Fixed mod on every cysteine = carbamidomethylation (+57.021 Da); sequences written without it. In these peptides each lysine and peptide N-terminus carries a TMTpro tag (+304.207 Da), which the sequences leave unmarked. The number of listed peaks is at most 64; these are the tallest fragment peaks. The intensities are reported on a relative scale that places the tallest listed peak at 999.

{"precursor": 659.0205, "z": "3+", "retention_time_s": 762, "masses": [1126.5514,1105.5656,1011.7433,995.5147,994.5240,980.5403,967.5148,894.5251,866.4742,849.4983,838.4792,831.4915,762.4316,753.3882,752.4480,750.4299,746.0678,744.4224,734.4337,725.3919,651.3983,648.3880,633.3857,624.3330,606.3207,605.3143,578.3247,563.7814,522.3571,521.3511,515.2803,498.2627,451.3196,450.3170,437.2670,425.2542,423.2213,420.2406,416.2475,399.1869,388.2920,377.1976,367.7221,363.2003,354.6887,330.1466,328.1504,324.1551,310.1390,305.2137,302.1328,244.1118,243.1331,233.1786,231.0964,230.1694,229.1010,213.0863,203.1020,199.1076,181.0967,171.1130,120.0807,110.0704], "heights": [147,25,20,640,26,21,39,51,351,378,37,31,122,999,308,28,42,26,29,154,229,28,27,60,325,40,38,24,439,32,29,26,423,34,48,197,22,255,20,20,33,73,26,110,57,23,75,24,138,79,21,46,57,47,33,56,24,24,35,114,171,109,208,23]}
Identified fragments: 120.08 imm. F; 171.11 int PT-28; 181.10 int PT-18; 199.11 int PT; 203.10 int TE-28; 213.09 int TE-18; 229.10 int MP; 231.10 int TE; 243.13 int IE; 302.13 int TEA; 305.21 cleaved tag; 310.14 int PTE-18; 328.15 int PTE; 330.15 int MPT; 367.72 y_4-18^2+; 399.19 int PTEA; 416.25 y_5-18^2+; 420.24 b_1; 425.25 y_5^2+; 451.32 y_1; 522.36 y_2; 578.32 a_2; 606.32 b_2; 633.39 y_3-18; 651.40 y_3; 725.39 a_3; 734.43 y_4-18; 752.45 y_4; 753.39 b_3; 831.49 y_5-18; 838.48 a_4; 849.50 y_5; 866.47 b_4; 967.51 a_5; 980.54 y_6; 995.51 b_5; 1126.55 b_6
Call: DWFIEMPTEAK
ID confidence: 99%
Mods: only the fixed ones; Calculated mass: 1974.0418 Da; Precursor error: -1.1 ppm; Cleavages seen: 10 of 10; Protein: Microtubule-associated protein 2 (MAP2, P11137); Organism: Homo sapiens

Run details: This one is from Homo sapiens. Sample details: run type: fraction series; material: spinal cord tissue; extract: high-pH reversed-phase peptide fraction; fraction: 86. Protein cleavage by trypsin. The spectra come from Orbitrap Astral, and fragmentation was by HCD.